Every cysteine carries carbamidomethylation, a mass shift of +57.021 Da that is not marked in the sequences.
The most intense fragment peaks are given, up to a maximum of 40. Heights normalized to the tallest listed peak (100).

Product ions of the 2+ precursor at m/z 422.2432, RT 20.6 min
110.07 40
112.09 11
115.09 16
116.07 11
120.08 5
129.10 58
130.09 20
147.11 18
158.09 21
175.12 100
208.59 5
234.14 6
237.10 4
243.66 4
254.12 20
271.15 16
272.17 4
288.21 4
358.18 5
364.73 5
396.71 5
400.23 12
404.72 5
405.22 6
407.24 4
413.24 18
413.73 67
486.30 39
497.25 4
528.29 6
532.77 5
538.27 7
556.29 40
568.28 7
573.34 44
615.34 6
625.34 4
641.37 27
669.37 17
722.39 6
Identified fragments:
imm(R-NH3): 112.09
y1-NH3: 158.09
y1: 175.12
y4++: 243.66
b2-NH3: 254.12
b2: 271.15
y2: 288.21
b3: 358.18
precursor-H2O++: 413.24
precursor-NH3++: 413.73
y4: 486.30
a5: 528.29
b5-H2O: 538.27
b5: 556.29
y5: 573.34
a6: 641.37
b6: 669.37
Rank 1: NRSPTIR
Reliability: 85%
PTMs: none
Elemental formula: C34H62N14O11
Matched intensity: 63%
Bonds covered: 4 of 6
Neutral mass: 842.472 Da

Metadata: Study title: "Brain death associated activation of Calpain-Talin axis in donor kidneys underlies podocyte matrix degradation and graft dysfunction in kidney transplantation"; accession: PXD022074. Source species: Homo sapiens. Experimental condition: run type: fraction series; material: kidney cortex biopsy, pooled; fraction: gel slice 05. The digestion used trypsin. Mass spectrometer: Q Exactive HF.